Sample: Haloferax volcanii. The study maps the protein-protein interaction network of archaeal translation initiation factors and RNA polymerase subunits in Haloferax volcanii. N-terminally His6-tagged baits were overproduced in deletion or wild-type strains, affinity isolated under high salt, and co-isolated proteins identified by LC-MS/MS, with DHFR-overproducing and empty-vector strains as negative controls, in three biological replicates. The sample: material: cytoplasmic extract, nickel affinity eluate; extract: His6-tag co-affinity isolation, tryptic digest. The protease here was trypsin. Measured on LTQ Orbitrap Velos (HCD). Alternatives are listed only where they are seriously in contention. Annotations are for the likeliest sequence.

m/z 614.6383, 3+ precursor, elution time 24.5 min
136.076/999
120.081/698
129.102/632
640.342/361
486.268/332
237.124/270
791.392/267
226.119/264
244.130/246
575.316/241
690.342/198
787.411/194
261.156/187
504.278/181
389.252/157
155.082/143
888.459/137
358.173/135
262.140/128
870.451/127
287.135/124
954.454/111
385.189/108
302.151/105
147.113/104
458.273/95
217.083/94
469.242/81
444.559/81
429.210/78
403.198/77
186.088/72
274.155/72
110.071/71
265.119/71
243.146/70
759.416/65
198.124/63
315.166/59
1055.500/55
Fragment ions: 120.081: imm F, 129.102: y1-H2O, 136.076: imm Y, 147.113: y1, 155.082: internal-PG, 186.088: internal-GQ, 217.083: internal-TD, 226.119: internal-APG, 237.124: internal-TY-CO, 243.146: y2-H2O, 244.130: y2-NH3, 261.156: y2, 265.119: internal-TY, 287.135: internal-TGQ, 302.151: internal-PGF, 315.166: internal-AN(deam)K, 358.173: internal-N(deam)KN, 389.252: y3, 403.198: internal-PGFT, 429.210: internal-AN(deam)KN, 458.273: a5, 469.242: b5-NH3, 486.268: b5, 504.278: y4, 575.316: y5, 640.342: b7, 690.342: y6, 759.416: a8, 787.411: b8, 791.392: y7, 870.451: b9-H2O, 888.459: b9, 954.454: y8, 1055.500: y9
Candidate peptides:
#1 KTGQAPGFTYTDAN(deam)KNK - 0.90
Mods: deamidation on N14; Formula: C80H124N22O28; Monoisotopic mass: 1840.8955 Da; Mass error: -1.3 ppm; Bonds covered: 11 of 16; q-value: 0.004; Protein match: Cytochrome c (CYCS, P00004); Observed mass: 1840.893 Da